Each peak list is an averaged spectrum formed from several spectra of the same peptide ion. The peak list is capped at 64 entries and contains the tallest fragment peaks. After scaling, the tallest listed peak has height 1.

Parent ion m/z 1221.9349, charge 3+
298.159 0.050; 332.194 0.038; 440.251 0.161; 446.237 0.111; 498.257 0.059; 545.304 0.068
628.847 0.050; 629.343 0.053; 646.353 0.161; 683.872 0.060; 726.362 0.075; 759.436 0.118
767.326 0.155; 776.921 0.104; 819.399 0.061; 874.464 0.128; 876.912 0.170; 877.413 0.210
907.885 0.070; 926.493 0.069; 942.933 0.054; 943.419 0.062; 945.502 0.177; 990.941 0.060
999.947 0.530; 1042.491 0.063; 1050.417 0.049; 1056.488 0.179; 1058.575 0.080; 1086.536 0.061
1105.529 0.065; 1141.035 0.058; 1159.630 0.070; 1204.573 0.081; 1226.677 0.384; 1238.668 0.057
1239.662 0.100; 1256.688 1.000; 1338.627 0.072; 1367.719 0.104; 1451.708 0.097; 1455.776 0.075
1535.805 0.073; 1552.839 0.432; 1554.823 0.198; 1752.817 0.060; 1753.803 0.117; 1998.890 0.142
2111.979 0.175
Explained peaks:
332.19	y3
440.25	internal-QPTL
446.24	y4
498.26	internal-PTLAD
545.30	y5
628.85	y12 2+
629.34	y12 2+ 13C
646.35	y6
683.87	y13-H2O 2+
726.36	b12 2+
759.44	y7
776.92	y15 2+
819.40	b13 2+
874.46	y8
876.91	b14 2+
877.41	b14 2+ 13C
945.50	y9
990.94	b16-H2O 2+
999.95	b16 2+
1056.49	b17 2+
1086.54	b9
1159.63	y11
1204.57	b20 2+
1238.67	y12-H2O
1239.66	y12-NH3
1256.69	y12
1338.63	b11
1367.72	y13-NH3
1451.71	b12
1455.78	y14
1535.81	y15-NH3
1552.84	y15
1752.82	b14
1753.80	b14 13C
1998.89	b16
2111.98	b17
Ranked matches:
  LAWSYQTVHHDLWDMDLPAQPTLADITVNGQK (high)
Mods: none | Molecular formula: C165H247N43O50S | Protein's organism: Escherichia coli | Residues the ladder does not order: L1-H9, H10-D11, M15-D16, A19-Q20, T22-L23, G30-K32

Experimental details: Sample species: Escherichia coli. Fragmentation mode: HCD.